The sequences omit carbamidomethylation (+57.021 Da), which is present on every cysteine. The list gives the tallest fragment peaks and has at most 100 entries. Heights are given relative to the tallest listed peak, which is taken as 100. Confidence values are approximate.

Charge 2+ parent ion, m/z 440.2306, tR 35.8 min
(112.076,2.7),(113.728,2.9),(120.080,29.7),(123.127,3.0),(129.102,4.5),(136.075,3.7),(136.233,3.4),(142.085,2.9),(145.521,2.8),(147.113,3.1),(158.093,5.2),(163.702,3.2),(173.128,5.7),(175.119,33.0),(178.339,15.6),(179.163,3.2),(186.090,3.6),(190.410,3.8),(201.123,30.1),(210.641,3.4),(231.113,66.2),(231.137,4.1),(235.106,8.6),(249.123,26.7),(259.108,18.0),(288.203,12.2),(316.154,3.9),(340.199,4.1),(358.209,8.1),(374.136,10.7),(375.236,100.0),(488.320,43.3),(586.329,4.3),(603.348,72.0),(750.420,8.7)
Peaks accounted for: y3 375.236, y5 603.348, y4 488.320, y1 175.119, IS internal 201.123, imm F 120.080, a2 249.123, b2-H2O 259.108, y2 288.203, b3-H2O 374.136, y6 750.420, y3-NH3 358.209, IS-CO internal 173.128, y1-NH3 158.093, DIS internal 316.154
Match: EFDISLR (very strong, 99%)
Precursor mass error: -3.6 ppm | Explained intensity: 73% | Cleavages seen: 6 of 6 | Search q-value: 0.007

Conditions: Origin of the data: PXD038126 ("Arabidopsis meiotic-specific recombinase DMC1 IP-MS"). Taxon: Arabidopsis thaliana. The sample: treatment: anti-FLAG immunoprecipitation. Protease: trypsin. Instrument = Orbitrap Fusion Lumos; fragmentation = HCD.